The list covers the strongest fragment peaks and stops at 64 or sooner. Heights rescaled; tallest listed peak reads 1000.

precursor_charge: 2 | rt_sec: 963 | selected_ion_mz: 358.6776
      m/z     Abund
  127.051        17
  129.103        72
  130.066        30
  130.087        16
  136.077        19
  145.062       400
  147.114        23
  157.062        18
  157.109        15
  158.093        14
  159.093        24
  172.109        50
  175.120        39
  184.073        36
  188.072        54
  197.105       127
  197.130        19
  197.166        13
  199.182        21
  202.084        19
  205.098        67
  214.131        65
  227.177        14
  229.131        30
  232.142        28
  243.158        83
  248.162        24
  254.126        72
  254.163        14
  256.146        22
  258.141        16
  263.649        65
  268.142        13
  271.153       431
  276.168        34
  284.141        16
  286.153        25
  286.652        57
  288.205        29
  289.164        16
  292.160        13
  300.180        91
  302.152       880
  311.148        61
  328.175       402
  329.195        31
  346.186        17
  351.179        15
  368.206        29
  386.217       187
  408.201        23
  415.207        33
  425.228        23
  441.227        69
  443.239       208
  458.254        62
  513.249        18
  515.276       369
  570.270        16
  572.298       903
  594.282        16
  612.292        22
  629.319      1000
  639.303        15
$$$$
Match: SGGGRPW (confidence 99%)
Calculated monoisotopic mass: 715.3402 Da
Precursor mass error: +0.7 ppm
Bonds covered: 6 of 6
Source protein: RNA binding protein (rdb1, Q1PYP7)
Annotation:
mz,ion
629.319,y6
572.298,y5
302.152,y2
271.153,GGR internal
328.175,GGGR internal
145.062,b2
515.276,y4
441.227,y3-NH3
205.098,y1
214.131,GR internal
458.254,y3
286.652,y5²⁺
184.073,b3-H2O
415.207,b5
368.206,GGRP internal
159.093,immonium W
612.292,y6-NH3
202.084,b3
127.051,b2-H2O
284.141,y2-H2O
258.141,y4²⁺
254.163,RP internal

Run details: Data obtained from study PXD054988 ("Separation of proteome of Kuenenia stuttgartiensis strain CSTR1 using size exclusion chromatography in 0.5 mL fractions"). Taxonomy: Candidatus Kuenenia stuttgartensis. Sample details: run type: fraction series; strain: CSTR1; material: cell extract; extract: size exclusion fraction F4 (0.5 mL); fraction: F4. The enzyme used for digestion was trypsin. Acquired on Orbitrap Fusion with HCD.